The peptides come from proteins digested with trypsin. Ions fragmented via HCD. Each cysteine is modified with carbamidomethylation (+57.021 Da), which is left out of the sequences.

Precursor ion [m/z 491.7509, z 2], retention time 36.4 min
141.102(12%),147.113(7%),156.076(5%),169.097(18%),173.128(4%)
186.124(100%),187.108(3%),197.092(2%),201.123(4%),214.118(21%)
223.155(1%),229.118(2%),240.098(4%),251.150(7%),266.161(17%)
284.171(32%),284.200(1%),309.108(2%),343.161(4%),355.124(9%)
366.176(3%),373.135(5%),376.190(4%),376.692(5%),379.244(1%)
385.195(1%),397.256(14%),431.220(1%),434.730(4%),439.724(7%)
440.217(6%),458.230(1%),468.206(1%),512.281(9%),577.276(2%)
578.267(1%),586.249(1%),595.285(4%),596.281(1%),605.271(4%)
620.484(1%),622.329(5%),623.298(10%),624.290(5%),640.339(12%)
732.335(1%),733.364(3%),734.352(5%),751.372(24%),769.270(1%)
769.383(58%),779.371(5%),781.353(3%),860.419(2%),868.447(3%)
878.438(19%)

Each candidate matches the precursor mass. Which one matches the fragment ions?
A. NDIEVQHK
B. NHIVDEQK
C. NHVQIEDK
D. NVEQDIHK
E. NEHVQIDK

Result: D, NVEQDIHK.

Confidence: 99%
Annotation: [(147.113, "y1"), (284.171, "y2"), (397.256, "y3"), (512.281, "y4"), (640.339, "y5"), (769.383, "y6"), (385.195, "y6++"), (868.447, "y7"), (434.730, "y7++"), (214.118, "b2"), (343.161, "b3"), (586.249, "b5"), (266.161, "y2-H2O"), (379.244, "y3-H2O"), (622.329, "y5-H2O"), (751.372, "y6-H2O"), (376.190, "y6-H2O++"), (197.092, "b2-NH3"), (186.124, "a2"), (201.123, "internal VE-CO"), (223.155, "internal IH-CO"), (229.118, "internal VE"), (251.150, "internal IH"), (355.124, "internal EQD-H2O"), (366.176, "internal DIH"), (373.135, "internal EQD")]